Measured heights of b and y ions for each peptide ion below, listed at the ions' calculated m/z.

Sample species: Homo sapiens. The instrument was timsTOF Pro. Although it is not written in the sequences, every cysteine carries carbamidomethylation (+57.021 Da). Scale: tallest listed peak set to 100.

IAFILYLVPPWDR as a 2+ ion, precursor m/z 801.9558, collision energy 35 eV
332.197 87 [b3]
445.281 78 [b4]
558.365 30 [b5]
573.278 40 [y4]
670.331 100 [y5]
721.428 55 [b6]
769.399 54 [y6]
834.512 11 [b7]
882.483 75 [y7]
933.581 34 [b8]
1045.547 26 [y8]
1158.631 36 [y9]

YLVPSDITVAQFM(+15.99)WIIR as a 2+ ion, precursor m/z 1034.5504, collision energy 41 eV
277.155 85 [b2]
587.366 100 [y4]
881.470 67 [y6]
988.535 42 [b9]
1080.566 43 [y8]

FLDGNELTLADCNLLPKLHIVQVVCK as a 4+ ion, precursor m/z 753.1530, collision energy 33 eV
261.160 100 [b2]
376.187 59 [b3]
660.895 78 [y11^2]
676.294 22 [b6]
717.437 67 [y12^2]
968.529 20 [y16^2]
1060.590 76 [y18^2]

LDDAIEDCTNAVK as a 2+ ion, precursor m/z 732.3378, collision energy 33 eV
229.118 48 [b2]
246.181 54 [y2]
344.145 65 [b3]
415.182 100 [b4]
528.266 39 [b5]
532.309 71 [y5]
657.309 28 [b6]
692.340 36 [y6]
772.336 27 [b7]
807.367 19 [y7]
936.409 59 [y8]
1033.414 37 [b9]
1049.493 49 [y9]
1120.530 19 [y10]
1235.557 30 [y11]
1350.584 9 [y12]

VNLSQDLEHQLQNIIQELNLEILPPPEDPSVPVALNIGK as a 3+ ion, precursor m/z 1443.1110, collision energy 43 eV
431.261 35 [y4]
811.504 66 [y8]
815.446 83 [y16^2]
816.921 83 [b14^2]
871.988 40 [y17^2]
993.051 74 [y19^2]
1094.657 35 [y11]
1172.119 100 [b20^2]
1349.724 48 [b23^2]
1532.832 56 [y15]
1629.885 16 [y16]

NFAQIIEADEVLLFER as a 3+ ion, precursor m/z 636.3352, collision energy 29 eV
451.230 100 [y3]
461.214 48 [b4]
564.314 62 [y4]
574.298 57 [b5]
677.398 36 [y5]
776.466 37 [y6]
887.462 58 [b8]